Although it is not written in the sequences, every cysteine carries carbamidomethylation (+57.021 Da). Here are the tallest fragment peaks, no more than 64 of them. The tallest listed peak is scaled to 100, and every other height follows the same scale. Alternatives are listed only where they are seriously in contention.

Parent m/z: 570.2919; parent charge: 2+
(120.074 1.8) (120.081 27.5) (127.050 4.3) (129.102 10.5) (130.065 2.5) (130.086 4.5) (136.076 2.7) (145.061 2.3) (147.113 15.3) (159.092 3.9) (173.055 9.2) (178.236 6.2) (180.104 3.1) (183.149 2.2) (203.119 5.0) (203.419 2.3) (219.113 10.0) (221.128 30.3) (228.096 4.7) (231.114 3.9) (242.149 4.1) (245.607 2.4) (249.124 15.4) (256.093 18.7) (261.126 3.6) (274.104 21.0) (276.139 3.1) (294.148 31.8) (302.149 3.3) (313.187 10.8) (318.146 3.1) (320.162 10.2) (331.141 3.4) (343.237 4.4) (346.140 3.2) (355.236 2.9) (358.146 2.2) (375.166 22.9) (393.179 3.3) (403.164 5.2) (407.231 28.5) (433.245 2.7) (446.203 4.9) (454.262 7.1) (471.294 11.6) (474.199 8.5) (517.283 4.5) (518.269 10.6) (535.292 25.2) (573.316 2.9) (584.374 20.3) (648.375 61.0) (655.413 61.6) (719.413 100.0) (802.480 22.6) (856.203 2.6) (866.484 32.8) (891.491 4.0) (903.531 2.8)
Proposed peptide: GDTFALQLM(+15.99)K, probability 99%
Modifications: oxidation on M9; Calculated mass: 1138.5692 Da; Mass error: +0.0 ppm; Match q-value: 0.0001; Protein match: Rabankyrin-5 isoform X1 (LOC113502827, A0A7E5WJ48); Organism: Trichoplusia ni; Neutral mass: 1138.569 Da
Fragment annotation:
immonium F	120.081
y1-H2O+	129.102
y1-NH3+	130.086
a2+	145.061
y1+	147.113
b2+	173.055
int(FA)	219.113
int(TF-CO)	221.128
int(TF-H2O)	231.114
int(LQ)	242.149
int(TF)	249.124
b3-H2O+	256.093
int(LM(+15.99))	261.126
b3+	274.104
y2-H2O+	276.139
y2+	294.148
int(TFA-H2O)	302.149
int(ALQ)	313.187
int(TFA)	320.162
y3-CH4SO+	343.237
int(LQL)	355.236
b4-H2O+	403.164
y3+	407.231
int(TFAL)	433.245
y4-CH4SO+	471.294
b5-H2O+	474.199
y4-H2O+	517.283
y4-NH3+	518.269
y4+	535.292
y5-CH4SO+	584.374
y5+	648.375
y6-CH4SO+	655.413
y6+	719.413
y7-CH4SO+	802.480
y7+	866.484
y8-CH4SO+	903.531

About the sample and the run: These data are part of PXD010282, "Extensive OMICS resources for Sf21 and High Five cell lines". The study covers Spodoptera frugiperda and Trichoplusia ni. Recorded for this sample: strain: High Five; material: cells; extract: tryptic peptides, high pH reversed-phase prefractionated; method: MaxQuant Andromeda peak list, HCD FTMS. Protein cleavage by trypsin. Multiply charged fragments may be listed at their singly charged m/z, since the data were charge-deconvoluted.